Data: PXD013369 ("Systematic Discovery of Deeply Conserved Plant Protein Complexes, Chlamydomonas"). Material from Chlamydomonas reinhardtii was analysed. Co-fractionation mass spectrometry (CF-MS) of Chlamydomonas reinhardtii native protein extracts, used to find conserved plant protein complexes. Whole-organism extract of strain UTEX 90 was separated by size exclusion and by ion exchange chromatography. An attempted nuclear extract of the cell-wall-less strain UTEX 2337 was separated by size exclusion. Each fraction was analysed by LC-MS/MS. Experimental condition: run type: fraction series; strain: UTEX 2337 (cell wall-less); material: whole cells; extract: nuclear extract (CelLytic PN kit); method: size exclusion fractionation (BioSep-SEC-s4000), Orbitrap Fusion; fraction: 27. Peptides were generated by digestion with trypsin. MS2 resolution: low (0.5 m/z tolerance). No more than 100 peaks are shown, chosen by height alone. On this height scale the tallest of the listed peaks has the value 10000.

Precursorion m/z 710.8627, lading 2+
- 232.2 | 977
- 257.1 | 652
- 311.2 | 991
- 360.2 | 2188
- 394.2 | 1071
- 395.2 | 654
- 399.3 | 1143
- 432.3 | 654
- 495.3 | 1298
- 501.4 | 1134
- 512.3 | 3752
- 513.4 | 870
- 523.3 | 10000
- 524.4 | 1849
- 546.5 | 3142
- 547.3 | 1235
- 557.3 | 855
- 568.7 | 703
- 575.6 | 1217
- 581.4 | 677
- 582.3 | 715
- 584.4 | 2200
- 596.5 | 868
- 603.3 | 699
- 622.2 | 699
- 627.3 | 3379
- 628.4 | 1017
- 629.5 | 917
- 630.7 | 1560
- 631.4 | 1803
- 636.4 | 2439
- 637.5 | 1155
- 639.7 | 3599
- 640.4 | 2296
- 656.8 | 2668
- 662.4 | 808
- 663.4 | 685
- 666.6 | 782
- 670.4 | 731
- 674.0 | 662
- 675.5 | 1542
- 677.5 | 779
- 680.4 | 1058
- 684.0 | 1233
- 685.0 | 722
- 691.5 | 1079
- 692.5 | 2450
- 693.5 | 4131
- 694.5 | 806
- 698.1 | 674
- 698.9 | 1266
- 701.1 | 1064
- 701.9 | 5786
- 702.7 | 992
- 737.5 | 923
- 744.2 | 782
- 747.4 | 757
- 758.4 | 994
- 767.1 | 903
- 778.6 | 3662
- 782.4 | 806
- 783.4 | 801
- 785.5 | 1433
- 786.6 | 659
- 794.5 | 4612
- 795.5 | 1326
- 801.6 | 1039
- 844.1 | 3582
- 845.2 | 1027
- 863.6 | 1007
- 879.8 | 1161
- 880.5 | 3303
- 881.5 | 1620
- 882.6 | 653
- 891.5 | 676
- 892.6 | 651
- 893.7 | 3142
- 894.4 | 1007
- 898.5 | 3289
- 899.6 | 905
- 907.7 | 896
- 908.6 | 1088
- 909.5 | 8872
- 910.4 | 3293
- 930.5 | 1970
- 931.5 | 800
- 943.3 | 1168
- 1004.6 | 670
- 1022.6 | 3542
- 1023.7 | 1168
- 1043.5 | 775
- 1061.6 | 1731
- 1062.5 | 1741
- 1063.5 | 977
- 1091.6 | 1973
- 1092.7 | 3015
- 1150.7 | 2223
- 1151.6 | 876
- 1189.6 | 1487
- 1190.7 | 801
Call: AAQQLDGTIYQGR
Probability: 0.99
Chemical formula: C60H97N19O21
Mass error: +0.1 ppm
Species: Chlamydomonas reinhardtii
Measured neutral mass: 1419.711 Da
Assignments: 523.3 = y4 | 909.5 = y8 | 701.9 = p-H2O^2 | 794.5 = y7 | 512.3 = b5 | 639.7 = y11^2 | 1022.6 = y9 | 627.3 = b6 | 880.5 = b9-H2O | 910.4 = y8 13C | 898.5 = b9 | 636.4 = y5 | 1150.7 = y10 | 360.2 = y3 | 524.4 = y4 13C | 1061.6 = b10 | 675.5 = y12^2 | 1189.6 = b11 | 785.5 = b8 | 795.5 = y7 13C | 495.3 = b5-NH3 | 1023.7 = y9 13C | 637.5 = y5 13C | 399.3 = b4 | 628.4 = b6 13C | 232.2 = y2 | 737.5 = y6 | 899.6 = b9 13C | 1151.6 = y10 13C | 513.4 = b5 13C | 1190.7 = b11 13C | 1043.5 = b10-H2O | 891.5 = y8-H2O | 1004.6 = y9-H2O | 786.6 = b8 13C